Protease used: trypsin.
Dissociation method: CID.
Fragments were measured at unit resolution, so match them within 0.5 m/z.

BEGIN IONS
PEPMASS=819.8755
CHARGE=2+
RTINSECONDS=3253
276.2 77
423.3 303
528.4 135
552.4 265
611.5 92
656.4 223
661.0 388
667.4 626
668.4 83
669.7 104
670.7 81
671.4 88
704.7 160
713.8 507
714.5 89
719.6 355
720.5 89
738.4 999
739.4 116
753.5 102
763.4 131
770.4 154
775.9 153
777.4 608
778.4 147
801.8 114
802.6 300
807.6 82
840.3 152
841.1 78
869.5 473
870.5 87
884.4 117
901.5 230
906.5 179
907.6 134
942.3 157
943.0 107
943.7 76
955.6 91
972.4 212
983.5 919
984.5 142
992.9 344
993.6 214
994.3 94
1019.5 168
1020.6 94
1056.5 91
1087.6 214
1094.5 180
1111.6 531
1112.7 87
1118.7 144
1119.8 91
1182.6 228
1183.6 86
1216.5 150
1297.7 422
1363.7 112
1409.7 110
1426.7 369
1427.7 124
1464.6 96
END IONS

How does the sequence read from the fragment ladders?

Precursor m/z 819.8755, charge 2+, neutral mass 1637.736 Da.

y series read C-terminus first; origin at water plus a proton (19.018):
y2 276.2: +257.2 = perhaps A + W, or E + K/Q, or R + T (order unknown)
y3 423.3: +147.1 = F
y4 552.4: +129.1 = E
y5 667.4: +115.0 = D
y6 738.4: +71.0 = A
y7 869.5: +131.1 = M
y8 983.5: +114.0 = N
y9 1111.6: +128.1 = K/Q
y10 1182.6: +71.0 = A
y11 1297.7: +115.1 = D
y12 1426.7: +129.0 = E
Intact peptide (MH+) less the final y ion: 212.0 = perhaps D + P, or L/I + V (order unknown)

Take a proton (1.007) as the start and read the b series from the N-terminus:
b ion 528.4: +527.4 = an unassigned stretch
b ion 656.4: +128.0 = K/Q
b ion 770.4: +114.0 = N
b ion 901.5: +131.1 = M
b ion 972.4: +70.9 = A
b ion 1087.6: +115.2 = D
b ion 1216.5: +128.9 = E
b ion 1363.7: +147.2 = F
b ion 1464.6: +100.9 = T
From the last b ion up to MH+ less water: 156.1 = R

Together the steps give <gap 212.0>EDA(K/Q)NMADEFTR, with each open stretch written as its mass.

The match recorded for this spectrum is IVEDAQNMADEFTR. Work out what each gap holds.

212.0 = IV (calculated 212.152)
Total: 1637.736 Da calculated, 1637.736 Da from the precursor.

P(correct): 0.99
Annotated peaks:
- y2, 276.2
- y3, 423.3
- b5, 528.4
- y4, 552.4
- b6, 656.4
- y5, 667.4
- y5 13C, 668.4
- y12^2, 713.8
- y6, 738.4
- y6 13C, 739.4
- b7-17, 753.5
- y13^2, 763.4
- b7, 770.4
- y7, 869.5
- y7 13C, 870.5
- b8-17, 884.4
- b8, 901.5
- b9, 972.4
- y8, 983.5
- y8 13C, 984.5
- b10, 1087.6
- y9-17, 1094.5
- y9, 1111.6
- y9 13C, 1112.7
- y10, 1182.6
- y10 13C, 1183.6
- b11, 1216.5
- y11, 1297.7
- b12, 1363.7
- y12, 1426.7
- y12 13C, 1427.7
- b13, 1464.6